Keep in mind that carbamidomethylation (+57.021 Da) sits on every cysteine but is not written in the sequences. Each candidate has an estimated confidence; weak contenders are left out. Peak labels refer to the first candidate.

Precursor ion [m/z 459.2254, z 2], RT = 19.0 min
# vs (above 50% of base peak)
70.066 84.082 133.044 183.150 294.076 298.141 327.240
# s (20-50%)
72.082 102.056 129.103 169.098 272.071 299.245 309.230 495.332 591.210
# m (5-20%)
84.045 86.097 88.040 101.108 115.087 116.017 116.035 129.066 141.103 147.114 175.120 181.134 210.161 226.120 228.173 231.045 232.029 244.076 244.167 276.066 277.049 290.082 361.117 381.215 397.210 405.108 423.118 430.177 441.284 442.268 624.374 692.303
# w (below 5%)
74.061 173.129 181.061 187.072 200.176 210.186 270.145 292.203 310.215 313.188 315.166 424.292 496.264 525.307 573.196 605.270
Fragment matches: y2 at 294.076 | y3 at 423.118 | y5 at 591.210 | b2 at 228.173 | b3 at 327.240 | b4 at 424.292 | b5 at 495.332 | b6 at 624.374 | y1-18 at 116.035 | y2-18 at 276.066 | y3-18 at 405.108 | y5-18 at 573.196 | b2-18 at 210.161 | b3-18 at 309.230 | b3-17 at 310.215 | a1 at 101.108 | a2 at 200.176 | a3 at 299.245 | internal-PAE at 298.141 | internal-AEC at 361.117 | internal-VPAE at 397.210 | immonium P at 70.066 | immonium V at 72.082 | immonium E-18 at 84.045 | immonium K-17 at 84.082 | immonium E at 102.056 | immonium C(cam) at 133.044
Proposed peptide: KVVPAECS(+27.99), 0.90
Molecular formula: C38H64N10O14S
Mass error: +4.2 ppm
Matched intensity: 64%
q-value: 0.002
Observed mass: 916.436 Da

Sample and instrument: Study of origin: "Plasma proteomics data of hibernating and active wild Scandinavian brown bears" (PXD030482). The sample originates from Ursus arctos arctos. Conditions of this sample: material: blood plasma (EDTA); extract: 50K MWCO filter permeate. Proteins were subjected to digestion with trypsin. These are HCD spectra acquired on Q Exactive HF.